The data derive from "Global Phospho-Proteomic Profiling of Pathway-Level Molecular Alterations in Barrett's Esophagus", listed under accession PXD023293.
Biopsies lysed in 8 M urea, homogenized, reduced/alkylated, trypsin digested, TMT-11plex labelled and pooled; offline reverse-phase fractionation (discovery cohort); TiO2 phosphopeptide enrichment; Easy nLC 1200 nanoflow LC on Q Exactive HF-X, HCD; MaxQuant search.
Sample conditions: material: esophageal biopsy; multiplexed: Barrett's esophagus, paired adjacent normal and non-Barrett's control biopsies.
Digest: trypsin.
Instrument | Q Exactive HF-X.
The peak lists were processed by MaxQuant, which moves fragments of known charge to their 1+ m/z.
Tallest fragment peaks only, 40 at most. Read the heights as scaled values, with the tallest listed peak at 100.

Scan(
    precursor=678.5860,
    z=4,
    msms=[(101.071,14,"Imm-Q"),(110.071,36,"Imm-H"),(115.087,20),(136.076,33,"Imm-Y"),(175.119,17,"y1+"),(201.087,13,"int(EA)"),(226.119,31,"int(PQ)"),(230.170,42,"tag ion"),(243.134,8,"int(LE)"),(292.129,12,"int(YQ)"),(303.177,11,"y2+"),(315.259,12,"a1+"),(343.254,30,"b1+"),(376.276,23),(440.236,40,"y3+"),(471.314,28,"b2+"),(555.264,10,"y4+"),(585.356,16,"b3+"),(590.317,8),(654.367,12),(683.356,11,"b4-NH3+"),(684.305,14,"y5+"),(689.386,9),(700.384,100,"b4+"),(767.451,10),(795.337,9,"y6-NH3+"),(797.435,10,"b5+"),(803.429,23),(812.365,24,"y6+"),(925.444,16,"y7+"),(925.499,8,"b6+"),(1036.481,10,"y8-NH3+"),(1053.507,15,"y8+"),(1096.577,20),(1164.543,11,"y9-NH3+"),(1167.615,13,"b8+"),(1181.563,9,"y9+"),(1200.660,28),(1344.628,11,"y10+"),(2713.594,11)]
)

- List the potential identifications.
  [TMT6plex]-LQNDPQLEAEYQQLQEDHQR (99%)

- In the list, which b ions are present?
  b1, b2, b3, b4, b5, b6 and b8.

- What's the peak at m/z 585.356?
  Assignment for m/z 585.356: b3+, i.e. the first 3 residues (LQN), charge 1+.

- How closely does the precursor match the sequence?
  We calculate m/z 678.5860, so the error is 0.0 ppm.

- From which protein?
  Periplakin (PPL, O60437), residues 1060 to 1079.